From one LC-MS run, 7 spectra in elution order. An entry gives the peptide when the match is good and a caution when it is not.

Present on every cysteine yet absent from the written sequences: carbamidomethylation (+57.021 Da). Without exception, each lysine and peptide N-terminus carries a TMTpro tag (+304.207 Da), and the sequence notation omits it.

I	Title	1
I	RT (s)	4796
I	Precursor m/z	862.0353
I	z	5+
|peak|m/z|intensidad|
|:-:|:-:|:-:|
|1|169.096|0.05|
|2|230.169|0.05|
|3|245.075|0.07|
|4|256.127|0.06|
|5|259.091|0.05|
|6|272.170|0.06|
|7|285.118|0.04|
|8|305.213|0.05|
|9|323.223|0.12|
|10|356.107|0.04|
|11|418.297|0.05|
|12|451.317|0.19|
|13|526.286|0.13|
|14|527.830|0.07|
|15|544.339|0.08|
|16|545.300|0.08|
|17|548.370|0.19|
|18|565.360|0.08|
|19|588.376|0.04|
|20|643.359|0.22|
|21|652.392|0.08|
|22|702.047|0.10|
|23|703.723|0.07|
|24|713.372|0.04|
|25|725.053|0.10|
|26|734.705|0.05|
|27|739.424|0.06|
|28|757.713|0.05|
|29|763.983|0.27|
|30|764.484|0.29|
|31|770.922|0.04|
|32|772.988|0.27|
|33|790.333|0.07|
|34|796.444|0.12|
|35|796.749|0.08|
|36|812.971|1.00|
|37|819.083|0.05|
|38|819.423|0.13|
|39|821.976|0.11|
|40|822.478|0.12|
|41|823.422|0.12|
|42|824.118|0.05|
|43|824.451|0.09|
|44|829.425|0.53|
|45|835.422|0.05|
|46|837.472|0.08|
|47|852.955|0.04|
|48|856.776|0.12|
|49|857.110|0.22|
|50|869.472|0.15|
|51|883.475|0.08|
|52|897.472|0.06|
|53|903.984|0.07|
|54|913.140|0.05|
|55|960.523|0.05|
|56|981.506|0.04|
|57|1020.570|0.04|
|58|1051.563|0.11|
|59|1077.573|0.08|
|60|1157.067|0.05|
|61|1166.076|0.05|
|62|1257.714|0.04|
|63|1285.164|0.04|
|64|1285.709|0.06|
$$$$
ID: RASAGPSASPVPSAPSS[+79.9663]PRPAAALPASESTDPASGSSNK [moderate]; RASAGPSASPVPSAPS[+79.9663]SPRPAAALPASESTDPASGSSNK [very weak]
These differ only in where the modification sits.
Assigned peaks (first sequence): 256.127: int PSA, 305.213: whole tag, 451.317: y1, 526.286: y8²⁺, 545.300: b9²⁺, 565.360: y2, 643.359: b11²⁺, 652.392: y3, 739.424: y4, 770.922: b14²⁺, 796.444: y5, 819.083: b23³⁺, 819.423: b23³⁺ M+1, 856.776: b24³⁺, 857.110: b24³⁺ M+1, 883.475: y6, 897.472: b17-H3PO4²⁺, 1051.563: y8, 1257.714: a11, 1285.709: b11

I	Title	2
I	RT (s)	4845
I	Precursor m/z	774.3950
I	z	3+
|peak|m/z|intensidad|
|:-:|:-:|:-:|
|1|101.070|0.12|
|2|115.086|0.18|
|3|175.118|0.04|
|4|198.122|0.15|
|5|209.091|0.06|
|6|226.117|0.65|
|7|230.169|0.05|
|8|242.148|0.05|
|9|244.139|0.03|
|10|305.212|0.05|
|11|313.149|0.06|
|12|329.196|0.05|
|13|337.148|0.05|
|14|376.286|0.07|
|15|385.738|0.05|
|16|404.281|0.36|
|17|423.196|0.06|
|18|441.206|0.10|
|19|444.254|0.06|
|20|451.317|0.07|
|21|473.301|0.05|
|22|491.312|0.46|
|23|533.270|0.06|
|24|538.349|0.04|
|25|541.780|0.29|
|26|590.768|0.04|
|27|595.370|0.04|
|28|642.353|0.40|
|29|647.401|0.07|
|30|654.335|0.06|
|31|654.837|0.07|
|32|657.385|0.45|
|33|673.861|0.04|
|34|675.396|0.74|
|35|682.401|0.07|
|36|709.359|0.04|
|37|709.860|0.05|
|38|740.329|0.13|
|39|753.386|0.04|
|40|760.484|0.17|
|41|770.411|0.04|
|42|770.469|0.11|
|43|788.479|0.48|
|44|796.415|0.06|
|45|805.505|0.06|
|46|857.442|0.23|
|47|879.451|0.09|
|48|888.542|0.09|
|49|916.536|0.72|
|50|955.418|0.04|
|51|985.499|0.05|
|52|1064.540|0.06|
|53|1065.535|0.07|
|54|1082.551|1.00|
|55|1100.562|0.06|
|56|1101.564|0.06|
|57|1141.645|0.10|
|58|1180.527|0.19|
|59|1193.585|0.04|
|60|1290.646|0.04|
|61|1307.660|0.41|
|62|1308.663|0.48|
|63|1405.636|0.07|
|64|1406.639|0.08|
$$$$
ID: VSPSIQPQPQSQPTSLS[+79.9663]R [moderate]; VSPSIQPQPQSQPTS[+79.9663]LSR [very weak]
These differ only in where the modification sits.
Assigned peaks (first sequence): 101.070: imm. Q, 175.118: y1, 198.122: int QP-CO, 226.117: int QP, 242.148: int IQ, 244.139: y2-H3PO4, 305.212: whole tag, 313.149: int PQS, 376.286: a1, 404.281: b1, 441.206: int QPQS, 444.254: y4-H3PO4, 473.301: b2-H2O, 491.312: b2, 541.780: y10-H3PO4²⁺, 590.768: y10²⁺, 642.353: y6-H3PO4, 647.401: a4, 654.335: y12-H3PO4²⁺, 654.837: y12-H3PO4²⁺ M+1, 657.385: b4-H2O, 675.396: b4, 740.329: y6, 760.484: a5, 770.411: y7-H3PO4, 770.469: b5-H2O, 788.479: b5, 857.442: y8-H3PO4, 888.542: a6, 916.536: b6, 955.418: y8, 985.499: y9-H3PO4, 1082.551: y10-H3PO4, 1141.645: b8, 1180.527: y10, 1307.660: y12-H3PO4, 1308.663: y12-H3PO4 M+1, 1405.636: y12, 1406.639: y12 M+1

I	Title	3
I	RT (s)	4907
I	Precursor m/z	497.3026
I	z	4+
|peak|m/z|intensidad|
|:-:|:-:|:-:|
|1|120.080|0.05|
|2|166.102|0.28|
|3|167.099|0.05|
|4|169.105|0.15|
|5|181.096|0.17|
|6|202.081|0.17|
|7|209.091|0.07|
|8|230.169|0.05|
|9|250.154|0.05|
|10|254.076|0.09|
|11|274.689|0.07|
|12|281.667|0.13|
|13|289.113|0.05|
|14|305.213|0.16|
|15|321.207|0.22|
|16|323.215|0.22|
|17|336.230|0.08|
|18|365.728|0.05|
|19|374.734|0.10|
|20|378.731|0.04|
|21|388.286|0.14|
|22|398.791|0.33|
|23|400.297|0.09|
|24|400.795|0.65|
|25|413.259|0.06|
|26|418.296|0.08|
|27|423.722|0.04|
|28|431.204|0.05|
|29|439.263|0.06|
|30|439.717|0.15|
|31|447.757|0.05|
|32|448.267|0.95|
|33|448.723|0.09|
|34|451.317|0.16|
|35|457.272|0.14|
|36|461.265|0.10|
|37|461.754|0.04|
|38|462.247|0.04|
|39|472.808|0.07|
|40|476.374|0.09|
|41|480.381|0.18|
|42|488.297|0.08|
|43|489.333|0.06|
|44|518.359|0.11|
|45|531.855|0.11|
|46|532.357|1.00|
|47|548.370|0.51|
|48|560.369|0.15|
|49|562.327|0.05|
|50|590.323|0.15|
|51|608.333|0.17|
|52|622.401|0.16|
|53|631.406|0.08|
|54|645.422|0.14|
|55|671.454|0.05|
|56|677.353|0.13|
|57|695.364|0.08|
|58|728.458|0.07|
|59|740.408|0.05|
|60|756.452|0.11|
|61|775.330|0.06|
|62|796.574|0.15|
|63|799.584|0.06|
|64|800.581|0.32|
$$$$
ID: IAAAKPT[+79.9663]PPK [very strong]
Backbone bonds with an ion: 8 of 9
Stretches of unproven order: P6-T7
Assigned peaks: 274.689: y2²⁺, 305.213: whole tag, 323.215: y3²⁺, 413.259: y5-H3PO4²⁺, 418.296: b1, 451.317: y1, 462.247: y5²⁺, 472.808: precursor-H3PO4⁴⁺, 489.333: b2, 532.357: b5²⁺, 548.370: y2, 560.369: b3, 622.401: b7-H3PO4²⁺, 631.406: b4, 645.422: y3, 728.458: y4-H3PO4

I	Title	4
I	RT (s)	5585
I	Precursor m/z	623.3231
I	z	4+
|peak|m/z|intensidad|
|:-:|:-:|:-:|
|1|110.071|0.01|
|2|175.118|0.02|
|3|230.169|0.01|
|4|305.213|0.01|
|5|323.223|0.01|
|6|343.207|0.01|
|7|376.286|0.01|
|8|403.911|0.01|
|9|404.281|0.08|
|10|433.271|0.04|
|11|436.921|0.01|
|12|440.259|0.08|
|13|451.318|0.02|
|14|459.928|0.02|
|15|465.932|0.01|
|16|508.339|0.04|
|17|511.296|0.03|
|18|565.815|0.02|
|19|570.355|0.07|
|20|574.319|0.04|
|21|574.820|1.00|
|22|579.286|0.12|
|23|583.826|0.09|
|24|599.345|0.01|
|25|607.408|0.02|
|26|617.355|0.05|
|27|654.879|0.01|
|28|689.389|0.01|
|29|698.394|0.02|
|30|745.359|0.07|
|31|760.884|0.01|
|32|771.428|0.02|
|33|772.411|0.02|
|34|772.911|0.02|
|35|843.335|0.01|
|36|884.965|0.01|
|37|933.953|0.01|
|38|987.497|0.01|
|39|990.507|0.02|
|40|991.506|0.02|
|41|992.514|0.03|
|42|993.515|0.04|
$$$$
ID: GAPSPGVLGPHAS[+79.9663]EPQLAPPAR [moderate]
Assigned peaks: 110.071: imm. H, 175.118: y1, 305.213: whole tag, 343.207: y3, 433.271: b2, 440.259: y4, 511.296: y5, 599.345: b4-H2O, 617.355: b4, 771.428: b6, 772.411: b14-H3PO4²⁺, 772.911: b14-H3PO4²⁺ M+1, 884.965: b16-H3PO4²⁺, 933.953: b16²⁺

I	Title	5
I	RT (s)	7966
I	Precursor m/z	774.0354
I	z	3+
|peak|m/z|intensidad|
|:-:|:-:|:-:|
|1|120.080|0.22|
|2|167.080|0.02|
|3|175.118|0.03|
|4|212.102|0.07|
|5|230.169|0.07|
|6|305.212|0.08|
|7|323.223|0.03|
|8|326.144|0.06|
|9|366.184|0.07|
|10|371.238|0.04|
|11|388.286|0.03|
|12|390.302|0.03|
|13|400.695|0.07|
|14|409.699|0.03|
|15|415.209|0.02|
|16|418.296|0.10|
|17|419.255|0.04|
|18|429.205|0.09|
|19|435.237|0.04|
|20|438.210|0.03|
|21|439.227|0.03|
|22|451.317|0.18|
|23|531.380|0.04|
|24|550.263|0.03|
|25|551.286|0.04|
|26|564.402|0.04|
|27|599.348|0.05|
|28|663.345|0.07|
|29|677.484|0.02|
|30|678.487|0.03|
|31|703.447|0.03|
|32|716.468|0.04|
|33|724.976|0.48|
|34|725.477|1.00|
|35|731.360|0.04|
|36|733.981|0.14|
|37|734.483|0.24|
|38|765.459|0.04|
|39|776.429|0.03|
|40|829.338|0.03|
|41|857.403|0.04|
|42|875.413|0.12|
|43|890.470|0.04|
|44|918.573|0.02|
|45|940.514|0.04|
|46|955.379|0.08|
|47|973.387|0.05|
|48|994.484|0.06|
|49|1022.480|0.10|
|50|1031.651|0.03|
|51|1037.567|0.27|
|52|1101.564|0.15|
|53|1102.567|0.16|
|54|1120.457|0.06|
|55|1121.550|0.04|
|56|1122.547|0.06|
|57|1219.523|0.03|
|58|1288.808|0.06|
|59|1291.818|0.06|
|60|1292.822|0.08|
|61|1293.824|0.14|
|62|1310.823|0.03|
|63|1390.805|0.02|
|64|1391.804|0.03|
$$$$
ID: NAS[+79.9663]GDSGFVPNNILDIM[+15.9949]R [strong]
Backbone bonds with an ion: 11 of 17
Stretches of unproven order: A2-D5, S6-G7, P10-N11, I16-M17
Assigned peaks: 120.080: imm. F, 175.118: y1, 305.212: whole tag, 326.144: int PNN, 371.238: y3-CH4SO, 419.255: b1, 435.237: y3, 439.227: int PNNI, 550.263: y4, 551.286: y9²⁺, 599.348: y5-CH4SO, 663.345: y5, 731.360: b5-H3PO4, 776.429: y6, 829.338: b5, 875.413: b7-H3PO4, 890.470: y7, 940.514: y8-CH4SO, 955.379: b7-H2O, 973.387: b7, 1022.480: b8-H3PO4, 1037.567: y9-CH4SO, 1101.564: y9, 1102.567: y9 M+1, 1120.457: b8, 1121.550: b9-H3PO4, 1122.547: b9-H3PO4 M+1, 1219.523: b9

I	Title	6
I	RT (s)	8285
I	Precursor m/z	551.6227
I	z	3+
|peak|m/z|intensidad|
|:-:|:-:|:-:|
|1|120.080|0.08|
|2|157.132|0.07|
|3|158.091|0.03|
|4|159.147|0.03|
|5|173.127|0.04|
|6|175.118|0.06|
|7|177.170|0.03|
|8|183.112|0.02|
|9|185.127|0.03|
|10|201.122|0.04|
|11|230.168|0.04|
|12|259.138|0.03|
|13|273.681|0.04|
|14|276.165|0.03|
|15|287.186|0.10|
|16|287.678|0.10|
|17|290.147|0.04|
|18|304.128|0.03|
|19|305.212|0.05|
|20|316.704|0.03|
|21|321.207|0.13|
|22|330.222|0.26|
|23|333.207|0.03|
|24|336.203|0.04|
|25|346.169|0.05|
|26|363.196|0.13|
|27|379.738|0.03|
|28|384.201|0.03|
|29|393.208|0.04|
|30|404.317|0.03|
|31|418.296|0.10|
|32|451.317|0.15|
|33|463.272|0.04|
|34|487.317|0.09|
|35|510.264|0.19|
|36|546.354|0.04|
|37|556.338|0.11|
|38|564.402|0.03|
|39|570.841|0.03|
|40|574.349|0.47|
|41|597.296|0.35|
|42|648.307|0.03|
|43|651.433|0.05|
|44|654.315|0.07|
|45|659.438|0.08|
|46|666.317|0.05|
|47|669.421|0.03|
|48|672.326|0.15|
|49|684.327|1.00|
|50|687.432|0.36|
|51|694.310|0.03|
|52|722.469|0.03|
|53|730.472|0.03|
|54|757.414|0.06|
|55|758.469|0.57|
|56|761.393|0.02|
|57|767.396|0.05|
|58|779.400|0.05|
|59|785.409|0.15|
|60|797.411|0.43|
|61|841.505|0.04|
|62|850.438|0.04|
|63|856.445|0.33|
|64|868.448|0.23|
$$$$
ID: LS[+79.9663]SLALSSFSTR [very strong]
Backbone bonds with an ion: 10 of 11
Stretches of unproven order: S2-S3
Assigned peaks: 120.080: imm. F, 157.132: int LA-CO, 158.091: y1-NH3, 173.127: int SL-CO, 175.118: y1, 183.112: int SL-H2O, 185.127: int LA, 201.122: int SL, 259.138: y2-NH3, 276.165: y2, 290.147: y5-H2O²⁺, 305.212: whole tag, 346.169: y3-NH3, 363.196: y3, 418.296: b1, 487.317: b2-H3PO4, 510.264: y4, 574.349: b3-H3PO4, 597.296: y5, 654.315: b3-H2O, 666.317: y6-H2O, 672.326: b3, 684.327: y6, 687.432: b4-H3PO4, 757.414: a4, 758.469: b5-H3PO4, 767.396: b4-H2O, 779.400: y7-H2O, 785.409: b4, 797.411: y7, 850.438: y8-H2O, 856.445: b5, 868.448: y8

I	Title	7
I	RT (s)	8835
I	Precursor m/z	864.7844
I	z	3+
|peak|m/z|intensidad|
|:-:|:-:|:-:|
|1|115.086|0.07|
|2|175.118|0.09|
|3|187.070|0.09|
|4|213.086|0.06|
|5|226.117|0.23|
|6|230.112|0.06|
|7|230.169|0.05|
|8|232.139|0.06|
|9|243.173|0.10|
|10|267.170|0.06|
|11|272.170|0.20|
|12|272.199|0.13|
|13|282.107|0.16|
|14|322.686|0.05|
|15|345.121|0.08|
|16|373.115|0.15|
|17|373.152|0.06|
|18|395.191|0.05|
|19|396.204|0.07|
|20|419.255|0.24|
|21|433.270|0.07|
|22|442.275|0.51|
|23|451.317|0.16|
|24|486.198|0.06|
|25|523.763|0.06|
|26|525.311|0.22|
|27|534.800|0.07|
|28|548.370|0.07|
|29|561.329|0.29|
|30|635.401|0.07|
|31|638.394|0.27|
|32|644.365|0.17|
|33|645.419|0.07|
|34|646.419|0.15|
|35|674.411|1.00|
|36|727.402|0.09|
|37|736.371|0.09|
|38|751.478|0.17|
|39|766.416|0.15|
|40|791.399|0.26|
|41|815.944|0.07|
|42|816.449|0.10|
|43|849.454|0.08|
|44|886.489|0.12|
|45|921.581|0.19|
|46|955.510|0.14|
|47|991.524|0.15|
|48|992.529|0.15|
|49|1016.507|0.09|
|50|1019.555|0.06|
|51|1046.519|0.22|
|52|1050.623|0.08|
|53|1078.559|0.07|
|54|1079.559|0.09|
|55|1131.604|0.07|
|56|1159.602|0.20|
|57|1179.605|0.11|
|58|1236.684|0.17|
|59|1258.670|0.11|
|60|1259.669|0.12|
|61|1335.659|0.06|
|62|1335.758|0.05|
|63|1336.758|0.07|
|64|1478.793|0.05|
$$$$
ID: QQLPDCIVGEEGLILT[+79.9663]PLGR [very strong]
Backbone bonds with an ion: 13 of 19
Stretches of unproven order: P4-D5, G9-E11, G12-L13, L15-T16, P17-L18
Assigned peaks: 175.118: y1, 187.070: int GE, 213.086: int PD, 232.139: y2, 373.115: int PDC, 433.270: b1, 442.275: y4, 486.198: int LPDC, 525.311: y5-H3PO4, 561.329: b2, 638.394: y6-H3PO4, 646.419: a3, 674.411: b3, 736.371: y6, 751.478: y7-H3PO4, 849.454: y7, 886.489: b5, 921.581: y9-H3PO4, 1016.507: y18²⁺, 1019.555: y9, 1046.519: b6, 1050.623: y10-H3PO4, 1131.604: a7, 1159.602: b7, 1236.684: y12-H3PO4, 1258.670: b8, 1259.669: b8 M+1, 1335.758: y13-H3PO4, 1336.758: y13-H3PO4 M+1

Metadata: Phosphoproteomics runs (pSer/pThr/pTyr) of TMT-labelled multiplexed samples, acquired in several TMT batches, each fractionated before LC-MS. Conditions of this sample: fraction: 1. Protease for the digest: trypsin. Fragmentation method: HCD.